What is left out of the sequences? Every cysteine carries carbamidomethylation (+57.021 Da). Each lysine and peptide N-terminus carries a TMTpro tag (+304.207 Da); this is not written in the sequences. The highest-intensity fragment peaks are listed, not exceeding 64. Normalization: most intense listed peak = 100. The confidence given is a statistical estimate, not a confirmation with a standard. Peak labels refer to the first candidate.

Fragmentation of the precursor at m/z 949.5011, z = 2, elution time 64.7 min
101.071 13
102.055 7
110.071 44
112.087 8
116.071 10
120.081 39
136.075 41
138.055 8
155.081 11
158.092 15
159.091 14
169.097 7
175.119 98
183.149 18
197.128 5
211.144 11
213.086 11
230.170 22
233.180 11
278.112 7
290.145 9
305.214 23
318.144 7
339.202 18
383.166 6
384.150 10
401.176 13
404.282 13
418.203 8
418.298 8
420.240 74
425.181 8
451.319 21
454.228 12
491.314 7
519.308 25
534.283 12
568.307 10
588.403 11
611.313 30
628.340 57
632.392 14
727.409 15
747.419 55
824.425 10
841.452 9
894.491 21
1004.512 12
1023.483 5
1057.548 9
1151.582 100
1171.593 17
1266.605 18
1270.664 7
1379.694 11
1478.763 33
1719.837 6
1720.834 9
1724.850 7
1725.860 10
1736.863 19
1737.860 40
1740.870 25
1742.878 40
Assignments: 175.119: y1; 290.145: y2; 418.203: y3; 628.340: y5; 727.409: y6; 841.452: y7; 1004.512: y8; 1151.582: y9; 1266.605: y10; 1379.694: y11; 1478.763: y12; 420.240: b1; 519.308: b2; 632.392: b3; 747.419: b4; 894.491: b5; 1057.548: b6; 1171.593: b7; 1270.664: b8; 158.092: y1-NH3; 401.176: y3-NH3; 611.313: y5-NH3; 824.425: y7-NH3; 491.314: a2; 183.149: internal-PI-CO; 197.128: internal-VP; 211.144: internal-PI; 278.112: internal-YN; 339.202: internal-PIQ; 425.181: internal-FYN; 454.228: internal-PIQD; 101.071: imm. Q; 112.087: imm. R-NH3; 120.081: imm. F; 136.075: imm. Y; 305.214: tag ion
Leading candidate: DVLDFYNVPIQDR (0.99)
Mods: only the fixed ones
Chemical formula: C80[13C]7H133N19[15N]2O26
Theoretical neutral mass: 1896.9906 Da
Bond coverage: 11 of 12
Neutral mass: 1896.988 Da

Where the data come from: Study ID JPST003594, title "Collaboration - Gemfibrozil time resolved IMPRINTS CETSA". The sample analysed here came from Homo sapiens. The sample: strain: PC3; fraction: 8. Enzyme: trypsin. Spectra from Q Exactive, fragmentation method HCD.